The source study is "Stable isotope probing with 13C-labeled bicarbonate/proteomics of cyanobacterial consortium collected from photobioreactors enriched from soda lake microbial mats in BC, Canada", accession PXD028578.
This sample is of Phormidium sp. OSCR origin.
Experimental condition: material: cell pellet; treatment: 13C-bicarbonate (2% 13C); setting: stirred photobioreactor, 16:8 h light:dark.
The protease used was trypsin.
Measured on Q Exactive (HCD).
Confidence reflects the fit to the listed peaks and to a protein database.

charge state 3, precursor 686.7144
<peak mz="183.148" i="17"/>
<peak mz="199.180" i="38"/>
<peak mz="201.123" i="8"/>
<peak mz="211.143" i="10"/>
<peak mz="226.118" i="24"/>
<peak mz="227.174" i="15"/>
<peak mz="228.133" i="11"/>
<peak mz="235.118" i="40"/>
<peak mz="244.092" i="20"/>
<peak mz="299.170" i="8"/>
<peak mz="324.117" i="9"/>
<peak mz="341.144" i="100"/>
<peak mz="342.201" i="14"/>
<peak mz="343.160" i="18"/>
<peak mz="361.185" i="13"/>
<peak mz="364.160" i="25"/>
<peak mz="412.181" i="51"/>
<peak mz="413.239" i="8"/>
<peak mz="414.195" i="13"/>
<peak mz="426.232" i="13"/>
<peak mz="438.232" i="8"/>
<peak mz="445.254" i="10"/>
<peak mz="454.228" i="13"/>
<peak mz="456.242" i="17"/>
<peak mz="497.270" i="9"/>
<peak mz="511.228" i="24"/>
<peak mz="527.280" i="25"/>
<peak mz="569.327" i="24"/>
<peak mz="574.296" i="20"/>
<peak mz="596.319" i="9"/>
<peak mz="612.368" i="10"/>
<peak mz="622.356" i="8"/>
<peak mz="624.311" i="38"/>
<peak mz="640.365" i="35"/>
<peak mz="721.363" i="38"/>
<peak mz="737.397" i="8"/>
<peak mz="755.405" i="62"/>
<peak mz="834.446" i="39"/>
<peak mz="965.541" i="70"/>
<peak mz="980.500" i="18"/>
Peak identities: [(199.180, "a2"), (227.174, "b2"), (228.133, "internal AGV"), (244.092, "internal DAG"), (299.170, "internal AGVA"), (341.144, "internal PQD"), (342.201, "b3"), (343.160, "internal DAGV"), (364.160, "internal PHE"), (412.181, "internal APQD"), (413.239, "b4"), (445.254, "internal PLPH"), (454.228, "internal PQDI"), (511.228, "internal PHEF"), (569.327, "b6"), (574.296, "internal PLPHE"), (612.368, "a7"), (622.356, "b7-H2O"), (624.311, "internal PHEFI"), (640.365, "b7"), (721.363, "internal PLPHEF"), (737.397, "y6-H2O"), (755.405, "y6"), (965.541, "y8"), (980.500, "b10")]
Suggested sequence: LLDAGVAPQDIPLPHEFIL (90%)
Mods: none; Formula: C97H152N22O27; Backbone bonds with an ion: 8 of 18; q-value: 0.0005; Neutral mass: 2057.121 Da